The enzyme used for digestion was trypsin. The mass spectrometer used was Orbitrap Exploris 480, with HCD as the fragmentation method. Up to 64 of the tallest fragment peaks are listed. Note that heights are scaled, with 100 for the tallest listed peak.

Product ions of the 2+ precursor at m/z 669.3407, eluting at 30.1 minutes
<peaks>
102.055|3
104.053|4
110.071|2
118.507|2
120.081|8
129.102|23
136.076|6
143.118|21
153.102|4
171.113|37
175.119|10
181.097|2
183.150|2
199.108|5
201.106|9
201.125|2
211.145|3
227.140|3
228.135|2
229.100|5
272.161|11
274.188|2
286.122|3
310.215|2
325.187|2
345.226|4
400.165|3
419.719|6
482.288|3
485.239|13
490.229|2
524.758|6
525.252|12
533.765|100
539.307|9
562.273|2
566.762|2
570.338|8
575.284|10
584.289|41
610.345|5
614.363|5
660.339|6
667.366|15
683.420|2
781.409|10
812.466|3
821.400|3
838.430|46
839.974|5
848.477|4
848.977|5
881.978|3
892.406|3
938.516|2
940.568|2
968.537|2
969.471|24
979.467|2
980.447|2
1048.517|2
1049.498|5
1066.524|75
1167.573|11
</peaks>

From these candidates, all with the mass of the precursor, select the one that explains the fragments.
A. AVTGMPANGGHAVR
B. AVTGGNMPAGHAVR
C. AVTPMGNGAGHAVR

Option: C; peptide: AVTPMGNGAGHAVR. Matched ions (b and y): 12 for A, 14 for B and 18 for C.

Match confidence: 0.99
Interpreted peaks:
immonium M: 104.053
immonium H: 110.071
a(2): 143.118
b(2)-H2O: 153.102
b(2): 171.113
y(1): 175.119
int TP-H2O: 181.097
int TP: 199.108
int PM-CO: 201.106
int VT: 201.125
int PM: 229.100
b(3): 272.161
y(2): 274.188
int PMG: 286.122
y(3): 345.226
int PMGN: 400.165
y(9)++: 419.719
y(4): 482.288
y(10)++: 485.239
y(11)-NH3++: 525.252
y(11)++: 533.765
y(5): 539.307
y(12)-H2O++: 575.284
y(12)++: 584.289
y(6): 610.345
prec-H2O++: 660.339
y(7): 667.366
y(8): 781.409
y(9)-NH3: 821.400
y(9): 838.430
y(10): 969.471
y(11)-NH3: 1049.498
y(11): 1066.524
y(12): 1167.573